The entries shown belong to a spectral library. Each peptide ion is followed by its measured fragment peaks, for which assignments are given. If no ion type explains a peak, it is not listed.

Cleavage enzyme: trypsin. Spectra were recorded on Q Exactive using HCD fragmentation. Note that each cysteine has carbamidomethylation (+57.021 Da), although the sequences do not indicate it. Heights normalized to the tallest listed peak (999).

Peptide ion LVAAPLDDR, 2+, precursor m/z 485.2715
70.066 217 immonium P
72.081 410 immonium V
86.097 996 immonium L/I
143.117 79 internal VA-CO
171.112 86 internal VA
175.118 295 y1
185.164 999 a2
213.159 522 b2
242.149 63 internal VAA
284.195 334 b3
290.144 206 y2
308.157 194 y5^2
327.237 49 a4
343.678 46 y6^2
355.232 50 b4
518.258 59 y4
615.306 567 y5
686.345 238 y6
757.379 931 y7
Reliability: 0.99

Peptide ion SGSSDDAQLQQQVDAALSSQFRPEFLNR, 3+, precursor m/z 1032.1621
416.139 70 b5-H2O
434.149 98 b5
531.165 144 b6-H2O
549.176 126 b6
602.202 201 b7-H2O
620.213 154 b7
647.336 72 y10^2
690.851 211 y11^2
730.256 142 b8-H2O
747.393 140 y12^2
748.272 229 b8
775.410 93 y6
782.911 161 y13^2
818.430 331 y14^2
843.343 122 b9-H2O
861.355 264 b9
875.944 350 y15^2
925.478 323 y16^2
980.995 92 y17-NH3^2
1026.491 186 p-NH3^3
1045.025 199 y18-NH3^2
1053.536 675 y18^2
1108.570 83 y19-H2O^2
1109.053 319 y19-NH3^2
1117.567 999 y19^2
1165.604 76 y20-NH3^2
1174.107 990 y20^2
1229.631 179 y21-NH3^2
1238.144 455 y21^2
1273.661 306 y22^2
1331.175 192 y23^2
1388.685 127 y24^2
Reliability: 0.99